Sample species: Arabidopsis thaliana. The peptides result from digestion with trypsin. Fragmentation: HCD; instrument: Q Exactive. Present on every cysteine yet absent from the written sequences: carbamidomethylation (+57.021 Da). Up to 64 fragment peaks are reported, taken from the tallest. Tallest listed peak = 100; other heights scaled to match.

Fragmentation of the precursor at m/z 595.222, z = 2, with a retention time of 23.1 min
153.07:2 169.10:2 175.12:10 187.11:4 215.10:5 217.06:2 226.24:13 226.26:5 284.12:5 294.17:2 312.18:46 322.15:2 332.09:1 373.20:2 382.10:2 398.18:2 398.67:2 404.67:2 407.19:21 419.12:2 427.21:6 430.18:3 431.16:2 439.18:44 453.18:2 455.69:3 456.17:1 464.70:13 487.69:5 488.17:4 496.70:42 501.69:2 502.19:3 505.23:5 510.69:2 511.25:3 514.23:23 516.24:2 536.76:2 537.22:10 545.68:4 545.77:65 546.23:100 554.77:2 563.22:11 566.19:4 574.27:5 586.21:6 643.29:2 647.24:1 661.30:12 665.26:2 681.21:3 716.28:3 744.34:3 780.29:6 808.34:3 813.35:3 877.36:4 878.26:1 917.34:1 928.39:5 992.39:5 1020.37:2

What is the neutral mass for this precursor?
1188.429 Da, obtained as 2 × (m/z − 1.00728).

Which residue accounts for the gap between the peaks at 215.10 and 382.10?
They sit 167.00 apart, and that matches serine (S) with phosphorylation (residue mass 167.00).

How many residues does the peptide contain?
Number of residues: 9.

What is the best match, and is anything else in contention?
VDS[+79.9663]M[+15.9949]SFDHR
Confidence: 99%

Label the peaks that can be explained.
175.12 y1 | 187.11 a2 | 215.10 b2 | 284.12 b3-98 | 294.17 y2-18 | 312.18 y2 | 322.15 y5-18^2 | 382.10 b3 | 404.67 y6^2 | 427.21 y3 | 431.16 b4-98 | 439.18 y7-98^2 | 456.17 y7-64^2 | 488.17 y7^2 | 496.70 y8-98^2 | 545.68 y8^2 | 546.23 p-98^2 | 563.22 p-64^2 | 574.27 y4 | 586.21 p-18^2 | 643.29 y5-18 | 661.30 y5 | 665.26 b6-98 | 744.34 y6-64 | 780.29 b7-98 | 808.34 y6 | 877.36 y7-98 | 878.26 b7 | 917.34 b8-98 | 992.39 y8-98

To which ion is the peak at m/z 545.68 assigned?
The peak at m/z 545.68 comes from y8^2, that is, the last 8 residues (DSMSFDHR), charge 2+.